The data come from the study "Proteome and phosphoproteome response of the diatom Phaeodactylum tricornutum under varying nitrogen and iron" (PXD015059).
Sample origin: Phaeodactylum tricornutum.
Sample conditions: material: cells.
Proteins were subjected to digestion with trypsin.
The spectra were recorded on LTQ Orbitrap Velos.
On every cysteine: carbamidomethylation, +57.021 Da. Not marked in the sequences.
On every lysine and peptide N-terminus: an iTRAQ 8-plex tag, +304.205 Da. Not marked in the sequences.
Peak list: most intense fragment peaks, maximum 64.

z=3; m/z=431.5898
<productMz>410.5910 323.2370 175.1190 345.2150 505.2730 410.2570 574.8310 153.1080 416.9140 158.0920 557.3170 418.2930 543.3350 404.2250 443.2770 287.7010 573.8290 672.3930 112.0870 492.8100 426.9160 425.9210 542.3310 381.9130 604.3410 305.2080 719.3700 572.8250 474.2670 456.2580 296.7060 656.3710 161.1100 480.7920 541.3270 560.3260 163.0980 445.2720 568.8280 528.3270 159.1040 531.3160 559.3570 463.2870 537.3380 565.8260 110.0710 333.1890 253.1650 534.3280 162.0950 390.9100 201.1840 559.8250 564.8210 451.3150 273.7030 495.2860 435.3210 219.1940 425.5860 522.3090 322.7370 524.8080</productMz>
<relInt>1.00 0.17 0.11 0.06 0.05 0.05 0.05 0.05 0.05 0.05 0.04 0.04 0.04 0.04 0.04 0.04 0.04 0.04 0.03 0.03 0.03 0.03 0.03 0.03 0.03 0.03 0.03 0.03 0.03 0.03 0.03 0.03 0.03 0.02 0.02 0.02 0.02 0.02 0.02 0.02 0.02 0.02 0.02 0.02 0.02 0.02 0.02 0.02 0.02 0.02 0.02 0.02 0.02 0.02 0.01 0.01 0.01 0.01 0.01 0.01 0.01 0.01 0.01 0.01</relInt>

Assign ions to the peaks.
175.1190 y1, 345.2150 b3++, 505.2730 y5, 158.0920 y1-NH3, 418.2930 b1, 404.2250 y4, 287.7010 b2++, 672.3930 b3-NH3, 112.0870 immonium R-NH3, 425.9210 precursor-NH3+++, 604.3410 y6, 719.3700 y7, 480.7920 b6++, 445.2720 b5++, 531.3160 b7++, 333.1890 y3, 559.8250 b8++, 425.5860 precursor-H2O+++, 522.3090 b7-H2O++

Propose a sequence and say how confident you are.
LRDVTATGR (confident, 99%)

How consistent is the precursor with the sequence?
We calculate m/z 431.5911, so the error is -3.0 ppm.